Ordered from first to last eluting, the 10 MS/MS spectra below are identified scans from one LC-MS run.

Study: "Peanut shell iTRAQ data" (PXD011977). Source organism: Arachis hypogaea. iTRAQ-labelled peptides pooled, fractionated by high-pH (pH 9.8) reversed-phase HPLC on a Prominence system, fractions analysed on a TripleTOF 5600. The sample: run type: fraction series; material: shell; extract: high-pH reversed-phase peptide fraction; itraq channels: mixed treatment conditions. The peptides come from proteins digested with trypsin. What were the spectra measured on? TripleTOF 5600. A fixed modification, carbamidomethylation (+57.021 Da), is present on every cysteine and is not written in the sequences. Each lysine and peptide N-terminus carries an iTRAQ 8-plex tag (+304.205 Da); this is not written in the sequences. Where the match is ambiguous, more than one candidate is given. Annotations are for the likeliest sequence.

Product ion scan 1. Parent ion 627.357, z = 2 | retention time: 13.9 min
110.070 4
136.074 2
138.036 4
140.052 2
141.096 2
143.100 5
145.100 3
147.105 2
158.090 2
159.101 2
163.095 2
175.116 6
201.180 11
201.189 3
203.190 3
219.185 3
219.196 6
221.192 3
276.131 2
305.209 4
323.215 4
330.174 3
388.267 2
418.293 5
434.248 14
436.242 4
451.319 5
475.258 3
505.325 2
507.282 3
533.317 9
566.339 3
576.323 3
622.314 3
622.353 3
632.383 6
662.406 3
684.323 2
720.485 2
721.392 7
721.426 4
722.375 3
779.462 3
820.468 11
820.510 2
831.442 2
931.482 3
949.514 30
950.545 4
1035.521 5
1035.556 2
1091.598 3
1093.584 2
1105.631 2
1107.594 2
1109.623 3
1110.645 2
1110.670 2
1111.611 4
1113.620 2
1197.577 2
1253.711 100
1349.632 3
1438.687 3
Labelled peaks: 175.116 [y1], 475.258 [y4], 622.314 [y5], 721.392 [y6], 820.468 [y7], 434.248 [b1], 533.317 [b2], 632.383 [b3], 779.462 [b4], 158.090 [y1-17], 330.174 [y3-17], 505.325 [a2], 305.209 [whole tag]
Putative IDs:
#1 EVVFQATR	confident, 99%
Theoretical neutral mass: 1252.7082 Da | Bonds covered: 5 of 7

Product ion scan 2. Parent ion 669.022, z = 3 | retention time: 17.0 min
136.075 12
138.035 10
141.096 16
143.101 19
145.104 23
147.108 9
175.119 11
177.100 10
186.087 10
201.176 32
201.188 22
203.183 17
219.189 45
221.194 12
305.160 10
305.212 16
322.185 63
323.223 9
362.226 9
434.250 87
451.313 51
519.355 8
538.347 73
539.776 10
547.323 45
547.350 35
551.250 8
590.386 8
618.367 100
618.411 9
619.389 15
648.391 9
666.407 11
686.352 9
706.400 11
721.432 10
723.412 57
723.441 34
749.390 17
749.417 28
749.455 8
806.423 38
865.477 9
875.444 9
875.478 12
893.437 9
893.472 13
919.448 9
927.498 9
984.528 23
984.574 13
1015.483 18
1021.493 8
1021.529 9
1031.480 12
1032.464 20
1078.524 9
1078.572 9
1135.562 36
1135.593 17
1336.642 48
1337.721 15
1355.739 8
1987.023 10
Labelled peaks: 451.313 [y1], 538.347 [y2], 666.407 [y3], 723.441 [y4], 927.498 [y6], 984.528 [y7], 434.250 [b1], 618.367 [b3], 749.417 [b4], 806.423 [b5], 893.472 [b6], 1021.529 [b7], 1078.524 [b8], 1135.562 [b9], 648.391 [y3-18], 706.400 [y4-17], 875.444 [b6-18], 590.386 [a3], 305.212 [whole tag]
Putative IDs:
#1 ELAMGSQGGFGQSK	confident, 99%
Theoretical neutral mass: 2004.0560 Da | Bonds covered: 12 of 13 | Taxon: Arachis hypogaea

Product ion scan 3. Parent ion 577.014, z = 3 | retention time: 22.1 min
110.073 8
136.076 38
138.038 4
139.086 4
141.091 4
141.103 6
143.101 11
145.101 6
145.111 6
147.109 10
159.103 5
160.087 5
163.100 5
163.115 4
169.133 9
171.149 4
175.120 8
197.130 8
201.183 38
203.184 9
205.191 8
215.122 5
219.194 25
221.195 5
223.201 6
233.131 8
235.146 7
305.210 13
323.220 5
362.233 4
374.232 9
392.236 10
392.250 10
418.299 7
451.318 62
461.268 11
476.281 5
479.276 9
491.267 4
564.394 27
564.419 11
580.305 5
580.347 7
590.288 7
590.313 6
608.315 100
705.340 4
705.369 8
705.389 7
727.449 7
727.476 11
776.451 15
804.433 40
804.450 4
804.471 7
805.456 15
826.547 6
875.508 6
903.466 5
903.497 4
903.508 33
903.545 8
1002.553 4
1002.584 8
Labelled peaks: 451.318 [y1], 564.394 [y2], 727.476 [y3], 826.547 [y4], 392.250 [b1], 479.276 [b2], 608.315 [b3], 705.369 [b4], 804.433 [b5], 903.508 [b6], 1002.584 [b7], 461.268 [b2-18], 590.313 [b3-18], 875.508 [a6], 136.076 [immonium Y]
Putative IDs:
#1 SSEPVVVYLK	confident, 99%
Theoretical neutral mass: 1728.0283 Da | Bonds covered: 9 of 9 | Taxon: Arachis hypogaea

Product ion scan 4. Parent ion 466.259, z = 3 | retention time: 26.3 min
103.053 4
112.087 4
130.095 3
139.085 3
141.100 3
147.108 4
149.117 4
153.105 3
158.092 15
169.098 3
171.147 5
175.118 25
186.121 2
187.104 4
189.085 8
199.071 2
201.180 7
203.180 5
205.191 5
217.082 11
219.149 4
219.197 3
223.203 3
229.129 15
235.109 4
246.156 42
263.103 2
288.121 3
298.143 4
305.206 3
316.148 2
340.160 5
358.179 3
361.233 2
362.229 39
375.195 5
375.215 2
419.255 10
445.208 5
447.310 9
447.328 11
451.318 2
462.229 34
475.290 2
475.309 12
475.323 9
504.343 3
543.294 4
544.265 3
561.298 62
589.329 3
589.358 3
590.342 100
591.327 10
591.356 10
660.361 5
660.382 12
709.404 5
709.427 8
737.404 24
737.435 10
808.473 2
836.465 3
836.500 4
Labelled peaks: 175.118 [y1], 246.156 [y2], 375.195 [y3], 462.229 [y4], 561.298 [y5], 660.361 [y6], 362.229 [b1], 475.323 [b2], 590.342 [b3], 737.404 [b4], 836.465 [b5], 158.092 [y1-17], 229.129 [y2-17], 445.208 [y4-17], 543.294 [y5-18], 544.265 [y5-17], 447.328 [a2], 189.085 [internal SE-28], 199.071 [internal SE-18], 217.082 [internal SE], 263.103 [internal DF], 316.148 [internal VSE], 112.087 [immonium R-17]
Putative IDs:
#1 GLDFVVSEAR	confident, 99%
Theoretical neutral mass: 1395.7665 Da | Bonds covered: 9 of 9

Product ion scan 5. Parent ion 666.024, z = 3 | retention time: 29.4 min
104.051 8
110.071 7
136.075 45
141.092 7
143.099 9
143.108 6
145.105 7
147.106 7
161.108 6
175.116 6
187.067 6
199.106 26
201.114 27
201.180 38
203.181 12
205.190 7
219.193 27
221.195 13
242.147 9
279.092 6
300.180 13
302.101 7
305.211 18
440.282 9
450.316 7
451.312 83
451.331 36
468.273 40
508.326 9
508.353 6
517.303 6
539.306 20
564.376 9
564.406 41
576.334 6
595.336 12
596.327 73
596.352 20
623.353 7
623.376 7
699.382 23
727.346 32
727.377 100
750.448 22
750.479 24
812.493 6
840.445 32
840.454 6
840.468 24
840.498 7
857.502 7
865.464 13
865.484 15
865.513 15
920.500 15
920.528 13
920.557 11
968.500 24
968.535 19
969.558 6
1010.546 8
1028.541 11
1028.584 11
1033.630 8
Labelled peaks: 451.312 [y1], 564.406 [y2], 750.479 [y4], 865.484 [y5], 1028.541 [y6], 468.273 [b1], 539.306 [b2], 596.327 [b3], 727.377 [b4], 840.454 [b5], 968.535 [b6], 1010.546 [y6-18], 440.282 [a1], 242.147 [internal LQ], 104.051 [immonium M], 136.075 [immonium Y], 305.211 [whole tag]
Putative IDs:
#1 YAGMLQYDGELK	confident, 99%
Theoretical neutral mass: 1995.0597 Da | Bonds covered: 10 of 11

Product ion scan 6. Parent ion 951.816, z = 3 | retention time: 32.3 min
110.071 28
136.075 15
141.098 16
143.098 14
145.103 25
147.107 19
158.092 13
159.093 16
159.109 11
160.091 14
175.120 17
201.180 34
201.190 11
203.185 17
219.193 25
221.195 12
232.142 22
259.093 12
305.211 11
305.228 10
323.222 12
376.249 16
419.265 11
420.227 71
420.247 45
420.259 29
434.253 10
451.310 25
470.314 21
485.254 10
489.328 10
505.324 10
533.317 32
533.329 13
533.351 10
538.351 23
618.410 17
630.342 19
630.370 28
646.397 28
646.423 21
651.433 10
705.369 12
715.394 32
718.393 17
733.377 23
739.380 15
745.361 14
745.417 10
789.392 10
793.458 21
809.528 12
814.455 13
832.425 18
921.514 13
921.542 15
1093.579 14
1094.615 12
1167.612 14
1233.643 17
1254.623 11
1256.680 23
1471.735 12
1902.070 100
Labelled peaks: 175.120 [y1], 715.394 [y6], 814.455 [y7], 1471.735 [y13], 733.377 [b4], 485.254 [b6^2+], 158.092 [y1-17], 110.071 [immonium H], 159.093 [immonium W], 305.211 [whole tag]
Putative IDs:
#1 NEGQVHVWQGEDDQLVPAMLQR	probable, 90%
Theoretical neutral mass: 2852.4182 Da | Bonds covered: 6 of 21 | Taxon: Arachis hypogaea

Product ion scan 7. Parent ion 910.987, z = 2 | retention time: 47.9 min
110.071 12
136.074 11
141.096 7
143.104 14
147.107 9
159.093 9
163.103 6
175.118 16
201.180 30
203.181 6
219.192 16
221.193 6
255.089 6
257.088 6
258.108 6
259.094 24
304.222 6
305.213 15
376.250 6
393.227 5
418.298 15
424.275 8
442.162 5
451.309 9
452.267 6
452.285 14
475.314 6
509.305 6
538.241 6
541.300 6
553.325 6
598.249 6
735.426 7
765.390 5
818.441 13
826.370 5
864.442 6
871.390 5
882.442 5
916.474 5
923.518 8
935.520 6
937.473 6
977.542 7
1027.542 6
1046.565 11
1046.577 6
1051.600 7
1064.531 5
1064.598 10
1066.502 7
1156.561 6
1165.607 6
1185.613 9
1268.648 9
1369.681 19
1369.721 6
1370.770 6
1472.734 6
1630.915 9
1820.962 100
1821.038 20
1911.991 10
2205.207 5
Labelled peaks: 175.118 [y1], 393.227 [y3], 1268.648 [y10], 1369.681 [y11], 452.285 [b1], 553.325 [b2], 923.518 [b5], 1165.607 [b7-17], 1820.962 [p], 305.213 [whole tag]
Putative IDs:
#1 FTLEQQMVFFAR	probable, 90%
Theoretical neutral mass: 1819.9598 Da | Bonds covered: 5 of 11

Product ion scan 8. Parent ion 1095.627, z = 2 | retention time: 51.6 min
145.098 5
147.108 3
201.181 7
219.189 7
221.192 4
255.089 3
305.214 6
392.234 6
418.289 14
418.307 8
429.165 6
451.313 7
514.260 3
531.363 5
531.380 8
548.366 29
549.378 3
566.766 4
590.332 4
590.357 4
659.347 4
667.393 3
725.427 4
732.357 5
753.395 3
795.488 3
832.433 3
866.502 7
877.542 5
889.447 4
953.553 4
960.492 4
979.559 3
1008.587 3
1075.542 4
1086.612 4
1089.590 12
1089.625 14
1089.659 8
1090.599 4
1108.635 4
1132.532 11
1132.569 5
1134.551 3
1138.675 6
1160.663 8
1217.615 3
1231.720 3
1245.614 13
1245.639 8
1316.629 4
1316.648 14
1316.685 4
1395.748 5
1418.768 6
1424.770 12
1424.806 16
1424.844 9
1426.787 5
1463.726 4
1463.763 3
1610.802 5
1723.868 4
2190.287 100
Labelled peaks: 451.313 [y1], 667.393 [y3], 1395.748 [y11], 418.289 [b1], 531.380 [b2], 795.488 [b4], 953.553 [b6], 1086.612 [p-18^2+]
Putative IDs:
#1 LITYGTVMGGLLSEK	probable, 90%
Theoretical neutral mass: 2189.2591 Da | Bonds covered: 6 of 14

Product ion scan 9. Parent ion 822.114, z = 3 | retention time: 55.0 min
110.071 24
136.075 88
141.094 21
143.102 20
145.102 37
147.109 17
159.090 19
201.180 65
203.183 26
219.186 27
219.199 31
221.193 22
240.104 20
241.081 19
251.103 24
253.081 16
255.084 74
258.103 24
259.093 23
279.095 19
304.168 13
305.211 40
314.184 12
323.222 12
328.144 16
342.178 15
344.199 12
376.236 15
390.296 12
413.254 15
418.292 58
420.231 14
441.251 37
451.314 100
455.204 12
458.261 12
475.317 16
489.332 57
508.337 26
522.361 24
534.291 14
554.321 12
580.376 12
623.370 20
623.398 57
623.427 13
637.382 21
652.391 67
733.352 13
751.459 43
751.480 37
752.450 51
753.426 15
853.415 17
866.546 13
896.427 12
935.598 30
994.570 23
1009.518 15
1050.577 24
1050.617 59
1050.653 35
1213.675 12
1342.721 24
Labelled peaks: 451.314 [y1], 522.361 [y2], 623.398 [y3], 752.450 [y4], 994.570 [y6], 418.292 [b1], 489.332 [b2], 652.391 [b3], 751.459 [b4], 935.598 [b6], 1050.617 [b7], 1213.675 [b8], 1342.721 [b9], 390.296 [a1], 136.075 [immonium Y], 305.211 [whole tag]
Putative IDs:
#1 LAYVALDYEQELETAK	confident, 99%
Theoretical neutral mass: 2463.3358 Da | Bonds covered: 13 of 15

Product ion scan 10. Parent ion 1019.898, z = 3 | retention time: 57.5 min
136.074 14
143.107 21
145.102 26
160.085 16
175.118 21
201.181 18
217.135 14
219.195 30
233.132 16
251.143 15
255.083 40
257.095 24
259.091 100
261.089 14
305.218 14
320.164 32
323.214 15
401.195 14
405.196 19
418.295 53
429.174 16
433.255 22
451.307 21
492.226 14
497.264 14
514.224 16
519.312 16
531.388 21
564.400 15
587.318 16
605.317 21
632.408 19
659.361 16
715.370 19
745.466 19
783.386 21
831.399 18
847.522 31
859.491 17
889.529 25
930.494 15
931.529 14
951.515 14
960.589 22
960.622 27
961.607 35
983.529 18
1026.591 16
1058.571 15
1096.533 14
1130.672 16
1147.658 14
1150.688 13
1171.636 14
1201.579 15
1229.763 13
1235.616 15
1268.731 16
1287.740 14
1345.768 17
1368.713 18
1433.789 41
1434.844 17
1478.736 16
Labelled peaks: 175.118 [y1], 930.494 [y8], 1058.571 [y9], 1171.636 [y10], 519.312 [b2], 745.466 [b4], 889.529 [b6], 1130.672 [b8], 1229.763 [b9]
Putative IDs:
#1 DVILSGLQVDPFSNPLQASLQNLER	probable, 90%
Theoretical neutral mass: 3056.6449 Da | Bonds covered: 9 of 24 | Taxon: Arachis hypogaea